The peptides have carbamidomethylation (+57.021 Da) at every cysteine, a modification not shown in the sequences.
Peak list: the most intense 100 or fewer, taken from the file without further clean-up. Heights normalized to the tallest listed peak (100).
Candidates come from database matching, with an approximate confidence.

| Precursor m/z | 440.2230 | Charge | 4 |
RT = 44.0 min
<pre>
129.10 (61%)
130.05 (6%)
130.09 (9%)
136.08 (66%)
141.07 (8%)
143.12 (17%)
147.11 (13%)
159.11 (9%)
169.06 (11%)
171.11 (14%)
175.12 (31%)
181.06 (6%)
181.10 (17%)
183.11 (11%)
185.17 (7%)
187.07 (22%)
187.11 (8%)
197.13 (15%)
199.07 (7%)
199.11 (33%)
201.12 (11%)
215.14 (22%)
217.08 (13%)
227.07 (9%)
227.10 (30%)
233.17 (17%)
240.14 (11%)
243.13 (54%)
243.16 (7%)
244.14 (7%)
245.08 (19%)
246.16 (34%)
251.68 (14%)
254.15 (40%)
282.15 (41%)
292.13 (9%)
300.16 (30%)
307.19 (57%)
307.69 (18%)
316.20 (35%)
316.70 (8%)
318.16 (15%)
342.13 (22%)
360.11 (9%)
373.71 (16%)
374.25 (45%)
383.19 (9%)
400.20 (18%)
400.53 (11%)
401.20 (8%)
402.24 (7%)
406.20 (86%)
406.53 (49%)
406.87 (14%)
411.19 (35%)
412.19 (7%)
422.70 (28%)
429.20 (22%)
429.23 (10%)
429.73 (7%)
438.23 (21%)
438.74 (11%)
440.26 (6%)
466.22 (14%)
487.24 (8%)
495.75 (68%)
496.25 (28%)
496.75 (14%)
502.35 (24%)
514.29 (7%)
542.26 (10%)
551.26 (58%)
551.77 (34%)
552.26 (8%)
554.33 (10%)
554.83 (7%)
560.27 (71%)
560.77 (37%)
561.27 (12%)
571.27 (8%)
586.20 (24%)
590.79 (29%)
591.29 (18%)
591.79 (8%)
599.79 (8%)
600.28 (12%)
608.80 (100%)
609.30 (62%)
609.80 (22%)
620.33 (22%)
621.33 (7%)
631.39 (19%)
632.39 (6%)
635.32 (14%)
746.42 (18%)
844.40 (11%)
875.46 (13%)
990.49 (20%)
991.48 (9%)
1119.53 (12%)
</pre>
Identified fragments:
143.12  int(GL-CO)
169.06  b2-H2O
171.11  int(GL)
175.12  y1
187.07  b2
199.11  int(PE-CO)
215.14  int(LE-CO)
217.08  int(ED-CO)
227.07  int(ED-H2O)
227.10  int(PE)
243.13  int(LE)
243.16  y4-NH3^2
244.14  int(LE) M+1
245.08  int(ED)
246.16  y2
251.68  y4^2
282.15  b3-H2O
300.16  b3
307.19  y5-H2O^2
307.69  y5-H2O^2 M+1
316.20  y5^2
316.70  y5^2 M+1
342.13  int(PED)
360.11  int(DED)
373.71  y6^2
374.25  y3
401.20  a4
406.20  y10^3
406.53  y10^3 M+1
406.87  y10^3 M+2
411.19  b4-H2O
412.19  b4-H2O M+1
429.20  b4
429.23  y7-H2O^2
429.73  y7-H2O^2 M+1
438.23  y7^2
438.74  y7^2 M+1
495.75  y8^2
496.25  y8^2 M+1
496.75  y8^2 M+2
502.35  y4
551.26  y9-H2O^2
551.77  y9-H2O^2 M+1
552.26  y9-H2O^2 M+2
560.27  y9^2
560.77  y9^2 M+1
561.27  y9^2 M+2
586.20  int(PEDED)
599.79  y10-H2O^2
600.28  y10-NH3^2
608.80  y10^2
609.30  y10^2 M+1
609.80  y10^2 M+2
631.39  y5
632.39  y5 M+1
746.42  y6
875.46  y7
990.49  y8
1119.53  y9
Peptide call: EGLELPEDEDEKKAR 0.99
PTMs: none
Chemical formula: C73H120N20O30
Monoisotopic mass: 1756.8479 Da
Explained intensity: 72%
Bonds covered: 13 of 14
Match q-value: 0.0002

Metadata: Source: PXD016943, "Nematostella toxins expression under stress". The biological source of the sample is Nematostella vectensis. The sample: material: whole polyps (3 females pooled); strain: North Carolina population; treatment: control (20 °C, normal conditions). Proteins were cut into peptides with trypsin. Acquisition: HCD on Q Exactive.